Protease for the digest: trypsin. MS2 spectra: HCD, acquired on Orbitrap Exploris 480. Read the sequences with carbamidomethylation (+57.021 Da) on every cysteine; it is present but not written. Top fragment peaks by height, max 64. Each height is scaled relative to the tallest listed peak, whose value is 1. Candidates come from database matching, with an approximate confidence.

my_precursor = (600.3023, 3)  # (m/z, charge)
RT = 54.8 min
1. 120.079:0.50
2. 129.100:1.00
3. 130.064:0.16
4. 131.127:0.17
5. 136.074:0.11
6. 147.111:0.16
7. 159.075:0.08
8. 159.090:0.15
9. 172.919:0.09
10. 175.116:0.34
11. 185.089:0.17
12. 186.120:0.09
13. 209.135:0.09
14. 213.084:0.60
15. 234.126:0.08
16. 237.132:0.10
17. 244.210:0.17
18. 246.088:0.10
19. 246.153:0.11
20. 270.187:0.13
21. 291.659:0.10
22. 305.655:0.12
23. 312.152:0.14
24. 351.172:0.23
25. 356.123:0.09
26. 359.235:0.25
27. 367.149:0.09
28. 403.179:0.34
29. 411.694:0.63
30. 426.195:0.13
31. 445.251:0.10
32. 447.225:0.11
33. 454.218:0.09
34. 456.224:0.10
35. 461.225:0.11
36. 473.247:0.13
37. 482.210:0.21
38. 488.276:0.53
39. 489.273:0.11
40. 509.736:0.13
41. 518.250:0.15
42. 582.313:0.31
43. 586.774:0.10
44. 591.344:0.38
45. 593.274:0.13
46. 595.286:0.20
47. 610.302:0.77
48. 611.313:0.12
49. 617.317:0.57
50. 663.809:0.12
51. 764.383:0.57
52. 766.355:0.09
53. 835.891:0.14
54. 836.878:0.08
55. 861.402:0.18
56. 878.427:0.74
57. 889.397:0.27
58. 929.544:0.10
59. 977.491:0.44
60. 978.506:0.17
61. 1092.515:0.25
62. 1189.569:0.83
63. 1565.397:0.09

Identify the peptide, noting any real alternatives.
KMNVHPDVNFEELAR
Probability correct: 0.99

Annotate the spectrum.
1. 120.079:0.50 Imm-F
2. 129.100:1.00 none
3. 130.064:0.16 none
4. 131.127:0.17 none
5. 136.074:0.11 none
6. 147.111:0.16 none
7. 159.075:0.08 none
8. 159.090:0.15 none
9. 172.919:0.09 none
10. 175.116:0.34 y1
11. 185.089:0.17 internal PD-CO
12. 186.120:0.09 none
13. 209.135:0.09 internal VH-CO
14. 213.084:0.60 internal PD
15. 234.126:0.08 none
16. 237.132:0.10 internal VH
17. 244.210:0.17 none
18. 246.088:0.10 internal MN
19. 246.153:0.11 y2
20. 270.187:0.13 none
21. 291.659:0.10 none
22. 305.655:0.12 b5++
23. 312.152:0.14 internal PDV
24. 351.172:0.23 internal NVH
25. 356.123:0.09 none
26. 359.235:0.25 y3
27. 367.149:0.09 none
28. 403.179:0.34 b7-NH3++
29. 411.694:0.63 b7++
30. 426.195:0.13 internal PDVN
31. 445.251:0.10 a4
32. 447.225:0.11 none
33. 454.218:0.09 none
34. 456.224:0.10 b4-NH3
35. 461.225:0.11 b8++
36. 473.247:0.13 b4
37. 482.210:0.21 internal MNVH
38. 488.276:0.53 y4
39. 489.273:0.11 none
40. 509.736:0.13 b9-NH3++
41. 518.250:0.15 b9++
42. 582.313:0.31 a5
43. 586.774:0.10 y10-NH3++
44. 591.344:0.38 none
45. 593.274:0.13 b5-NH3
46. 595.286:0.20 y10++
47. 610.302:0.77 b5
48. 611.313:0.12 none
49. 617.317:0.57 y5
50. 663.809:0.12 none
51. 764.383:0.57 y6
52. 766.355:0.09 none
53. 835.891:0.14 y14++
54. 836.878:0.08 none
55. 861.402:0.18 y7-NH3
56. 878.427:0.74 y7
57. 889.397:0.27 none
58. 929.544:0.10 none
59. 977.491:0.44 y8
60. 978.506:0.17 none
61. 1092.515:0.25 y9
62. 1189.569:0.83 y10
63. 1565.397:0.09 none

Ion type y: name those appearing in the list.
y1, y2, y3, y4, y5, y6, y7, y8, y9, y10 and y14.

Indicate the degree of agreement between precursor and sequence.
The calculated value is m/z 600.3017, and the resulting error is +1.0 ppm.